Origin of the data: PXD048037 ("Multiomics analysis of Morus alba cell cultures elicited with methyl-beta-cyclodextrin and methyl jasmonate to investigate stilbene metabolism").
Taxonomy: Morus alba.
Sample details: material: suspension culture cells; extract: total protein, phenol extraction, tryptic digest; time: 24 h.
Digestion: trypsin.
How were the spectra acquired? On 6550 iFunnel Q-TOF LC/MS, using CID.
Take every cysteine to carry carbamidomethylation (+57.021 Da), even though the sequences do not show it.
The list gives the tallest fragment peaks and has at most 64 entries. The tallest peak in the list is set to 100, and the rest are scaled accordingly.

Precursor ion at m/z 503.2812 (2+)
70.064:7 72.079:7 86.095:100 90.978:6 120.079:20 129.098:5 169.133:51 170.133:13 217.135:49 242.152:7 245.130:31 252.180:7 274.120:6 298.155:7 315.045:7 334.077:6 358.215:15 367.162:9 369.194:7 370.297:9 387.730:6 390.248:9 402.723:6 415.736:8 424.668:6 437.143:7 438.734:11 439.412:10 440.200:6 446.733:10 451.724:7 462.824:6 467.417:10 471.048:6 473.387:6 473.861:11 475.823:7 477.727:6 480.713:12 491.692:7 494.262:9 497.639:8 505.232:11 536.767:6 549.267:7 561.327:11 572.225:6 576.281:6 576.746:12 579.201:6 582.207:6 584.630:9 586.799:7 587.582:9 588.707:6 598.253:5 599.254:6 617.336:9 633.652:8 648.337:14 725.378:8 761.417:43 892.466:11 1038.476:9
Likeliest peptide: LMIDSLWK
Chance of being right: 0.75
Alternative assignments: n/a
Measured neutral mass: 1004.548 Da
Ions assigned: 86.095: imm(L/I); 217.135: a2; 245.130: b2; 358.215: b3; 446.733: y7 2+; 494.262: precursor-H2O 2+; 648.337: y5; 761.417: y6; 892.466: y7